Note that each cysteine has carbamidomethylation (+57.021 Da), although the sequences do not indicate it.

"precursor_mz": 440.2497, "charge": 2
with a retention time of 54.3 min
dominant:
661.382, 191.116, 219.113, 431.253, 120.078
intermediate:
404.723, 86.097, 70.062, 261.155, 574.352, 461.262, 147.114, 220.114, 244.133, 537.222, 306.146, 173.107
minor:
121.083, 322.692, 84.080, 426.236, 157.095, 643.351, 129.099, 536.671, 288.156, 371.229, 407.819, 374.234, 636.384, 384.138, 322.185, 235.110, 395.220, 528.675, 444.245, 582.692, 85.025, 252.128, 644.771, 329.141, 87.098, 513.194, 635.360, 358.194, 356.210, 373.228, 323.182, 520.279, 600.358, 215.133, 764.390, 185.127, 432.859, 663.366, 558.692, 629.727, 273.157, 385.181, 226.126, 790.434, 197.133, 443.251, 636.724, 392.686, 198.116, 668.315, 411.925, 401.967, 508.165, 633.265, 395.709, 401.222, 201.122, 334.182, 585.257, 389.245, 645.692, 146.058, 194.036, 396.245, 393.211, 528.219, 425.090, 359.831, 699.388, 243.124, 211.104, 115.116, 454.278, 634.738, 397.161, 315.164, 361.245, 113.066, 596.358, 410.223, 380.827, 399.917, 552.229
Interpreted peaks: 147.114 (y1 +K) | 261.155 (y2 +N) | 374.234 (y3 +L) | 574.352 (y5 +LS) | 661.382 (y6 +S) | 219.113 (b2 +AF) | 306.146 (b3 +S) | 244.133 (y2-NH3) | 444.245 (y4-NH3) | 790.434 (y7-H2O) | 401.222 (b4-H2O) | 191.116 (a2) | 431.253 (p-H2O++) | 201.122 (internal SL) | 235.110 (internal FS) | 288.156 (internal SLS) | 315.164 (internal SLN) | 84.080 (imm. K-NH3) | 86.097 (imm. L/I) | 120.078 (imm. F) | 121.083 (imm. F M+1)
Candidate peptides:
1. AFSLSLNK, 0.95
PTMs: none; Calculated mass: 878.4862 Da; Explained intensity: 55%; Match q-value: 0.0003

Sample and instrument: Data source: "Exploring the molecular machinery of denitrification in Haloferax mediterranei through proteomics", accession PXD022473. The sample under study is from Haloferax mediterranei ATCC 33500. The sample: strain: R-4 (ATCC 33500); material: membrane fraction (detergent micelles); genotype: wild type; treatment: anaerobic with 50 mM nitrate (denitrifying); time: 6 days anaerobic incubation; medium: 20% salt water with 0.5% yeast extract; extract: Triton X-100 solubilised membrane proteins; method: reversed-phase peptide LC, positive ESI QTOF, Auto MS/MS. Cleaved with trypsin. Fragmentation: CID.